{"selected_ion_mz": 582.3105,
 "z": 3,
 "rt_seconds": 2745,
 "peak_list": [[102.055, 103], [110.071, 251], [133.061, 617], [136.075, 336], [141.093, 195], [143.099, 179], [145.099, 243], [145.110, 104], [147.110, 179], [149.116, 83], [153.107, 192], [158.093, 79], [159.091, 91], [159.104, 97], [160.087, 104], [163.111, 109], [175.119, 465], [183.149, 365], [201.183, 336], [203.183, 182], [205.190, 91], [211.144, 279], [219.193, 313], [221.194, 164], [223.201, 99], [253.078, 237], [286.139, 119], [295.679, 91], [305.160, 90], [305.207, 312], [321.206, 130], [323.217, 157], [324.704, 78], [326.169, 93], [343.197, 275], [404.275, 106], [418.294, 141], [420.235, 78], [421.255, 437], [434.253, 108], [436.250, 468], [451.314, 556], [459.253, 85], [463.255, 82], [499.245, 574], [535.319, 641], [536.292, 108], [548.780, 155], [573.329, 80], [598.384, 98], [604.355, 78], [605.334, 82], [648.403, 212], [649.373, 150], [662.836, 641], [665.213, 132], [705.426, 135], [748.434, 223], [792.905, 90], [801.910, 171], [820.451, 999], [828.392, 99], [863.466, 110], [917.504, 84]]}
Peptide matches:
1. [iTRAQ8plex]-ERYEDVIDVFR - secure, 99%
Calculated mass: 1743.9099 Da
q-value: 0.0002
Observed mass: 1743.910 Da
Stretches of unproven order: Y3-E4, V9-F10
Assigned peaks: 175.119 (y1), 421.255 (y3), 536.292 (y4), 649.373 (y5), 748.434 (y6), 863.466 (y7), 434.253 (b1), 295.679 (b2++), 499.245 (b5++), 548.780 (b6++), 605.334 (b7++), 662.836 (b8++), 158.093 (y1-NH3), 305.160 (y2-NH3), 573.329 (b2-NH3), 102.055 (E immonium), 136.075 (Y immonium)

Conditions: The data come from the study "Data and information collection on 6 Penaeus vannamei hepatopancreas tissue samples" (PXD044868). Sample: Penaeus vannamei. Protease for the digest: trypsin. Acquisition instrument: Q Exactive HF.